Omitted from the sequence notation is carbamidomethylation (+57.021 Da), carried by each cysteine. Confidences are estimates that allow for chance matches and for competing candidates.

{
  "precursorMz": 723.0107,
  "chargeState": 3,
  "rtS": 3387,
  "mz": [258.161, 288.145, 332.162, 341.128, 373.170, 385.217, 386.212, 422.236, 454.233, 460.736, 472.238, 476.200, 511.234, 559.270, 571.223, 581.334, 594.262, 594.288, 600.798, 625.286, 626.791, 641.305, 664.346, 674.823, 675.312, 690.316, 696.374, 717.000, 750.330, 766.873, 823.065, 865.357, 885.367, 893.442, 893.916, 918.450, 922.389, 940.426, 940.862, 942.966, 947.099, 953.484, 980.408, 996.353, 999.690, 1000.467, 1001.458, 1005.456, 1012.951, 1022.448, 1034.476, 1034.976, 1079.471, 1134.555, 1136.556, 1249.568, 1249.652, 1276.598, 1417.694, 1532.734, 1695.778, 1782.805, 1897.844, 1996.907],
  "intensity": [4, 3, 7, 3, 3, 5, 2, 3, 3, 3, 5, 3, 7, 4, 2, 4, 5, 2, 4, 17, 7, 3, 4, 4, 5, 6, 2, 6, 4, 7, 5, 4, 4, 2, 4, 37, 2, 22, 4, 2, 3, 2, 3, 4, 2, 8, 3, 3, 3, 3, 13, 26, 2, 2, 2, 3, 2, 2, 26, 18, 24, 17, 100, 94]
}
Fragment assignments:
918.45,y(9)+
1417.69,y(13)+
1532.73,y(14)+ +D
766.87,y(14)++
1695.78,y(15)+ +Y
1782.81,y(16)+ +S
1897.84,y(17)+ +D
1996.91,y(18)+ +V
1034.48,y(19)++ +A
472.24,b(5)+
750.33,b(7)+ +YD
865.36,b(8)+ +D
511.23,b(9)++ +R
1134.56,b(10)+ +I
1249.57,b(11)+ +D
625.29,b(11)++
940.43,y(17)-H2O++
454.23,b(5)-H2O+
559.27,b(10)-NH3++
717.00,parent-H2O+++
373.17,int. AVDS
385.22,int. DRI
1034.98,y(19)++ M+1
Best match: VAVDSYDDRIDPVGACVGMK 99%
Mods: only the fixed ones
Elemental formula: C91H147N25O32S2
Monoisotopic mass: 2166.0085 Da
Bond coverage: 11 of 19
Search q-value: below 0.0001
From protein: Transcription termination/antitermination protein NusA (nusA, A0A1M5G7I2)
Position in protein: 239-258
Neutral mass: 2166.010 Da
Order not fixed by the main ion series: P12-K20

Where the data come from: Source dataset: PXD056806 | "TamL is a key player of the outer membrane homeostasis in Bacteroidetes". Taxonomy: Flavobacterium johnsoniae. The enzyme used for digestion was trypsin. The instrument used was timsTOF Pro.